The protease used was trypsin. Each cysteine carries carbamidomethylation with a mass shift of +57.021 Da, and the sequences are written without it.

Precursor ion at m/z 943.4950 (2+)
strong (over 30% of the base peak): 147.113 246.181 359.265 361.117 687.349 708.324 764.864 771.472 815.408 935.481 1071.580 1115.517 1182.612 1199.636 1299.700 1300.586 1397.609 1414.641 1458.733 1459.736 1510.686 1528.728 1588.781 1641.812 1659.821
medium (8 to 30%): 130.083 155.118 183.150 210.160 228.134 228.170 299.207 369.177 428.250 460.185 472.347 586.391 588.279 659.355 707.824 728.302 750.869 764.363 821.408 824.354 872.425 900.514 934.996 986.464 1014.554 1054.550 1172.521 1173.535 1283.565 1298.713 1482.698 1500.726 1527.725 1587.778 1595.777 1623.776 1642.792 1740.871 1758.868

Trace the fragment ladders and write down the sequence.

The precursor at m/z 943.4950, charge 2+, has a neutral mass of 1884.975 Da.

Take water plus a proton (19.018) as the start and read the y series from the C-terminus:
y1 147.113: +128.095 = K
y2 246.181: +99.068 = V
y3 359.265: +113.084 = L/I
y4 472.347: +113.082 = L/I
y5 586.391: +114.044 = N
y7 771.472: +185.081 = perhaps A + N, or G + Q (order unknown)
y8 900.514: +129.042 = E
y9 1014.554: +114.040 = N
y10 1071.580: +57.026 = G
y11 1199.636: +128.056 = Q
y12 1298.713: +99.077 = V
y13 1458.733: +160.020 = C(+57.02)
y14 1587.778: +129.045 = E
Subtract the last y ion from the whole peptide (MH+): 298.20 = residues left unassigned

With a proton (1.007) as the starting point, the b ladder from the N-terminus reads:
b2 228.170: +227.163 = perhaps K + V (order unknown)
b3 299.207: +71.037 = A
b4 428.250: +129.043 = E
b5 588.279: +160.029 = C(+57.02)
b6 687.349: +99.070 = V
b7 815.408: +128.059 = Q
b8 872.425: +57.017 = G
b9 986.464: +114.039 = N
b10 1115.517: +129.053 = E
b12 1300.586: +185.069 = perhaps A + N, or G + Q (order unknown)
b13 1414.641: +114.055 = N
b14 1527.725: +113.084 = L/I
From the end of the b ladder to the whole peptide (MH+, less water): 340.25 = residues left unassigned

That gives [gap 227.163]AECVQGNE[gap 185.069]NLLVK; these steps do not settle the rest. L stands for leucine or isoleucine, which have the same mass.

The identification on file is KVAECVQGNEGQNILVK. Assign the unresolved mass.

227.163: KV, 227.163 by calculation
185.069: GQ, 185.080 by calculation
Whole peptide: calculated 1884.973 Da, measured 1884.975.

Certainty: 99%
Interpreted peaks: y10 1071.580, y3 359.265, y2 246.181, b6 687.349, b7 815.408, y11-NH3 1182.612, y11 1199.636, y1 147.113, b13-NH3 1397.609, y7 771.472, y13 isotope 1459.736, b12 1300.586, b14 isotope 1528.728, b10 1115.517, b14-NH3 1510.686, y13 1458.733, b13 1414.641, internal AEC 361.117, b4 428.250, y16-NH3 1740.871, b13++ 707.824, a6 659.355, b14 1527.725, y5 586.391, b2 228.170, b14++ 764.363, b3 299.207, y8 900.514, internal VAEC 460.185, y9 1014.554, b9 986.464, b5 588.279, y4 472.347, y10-NH3 1054.550, y12 1298.713, y14 1587.778, b15-NH3 1623.776, b12-NH3 1283.565, b8 872.425, internal VQ 228.134, b2-H2O 210.160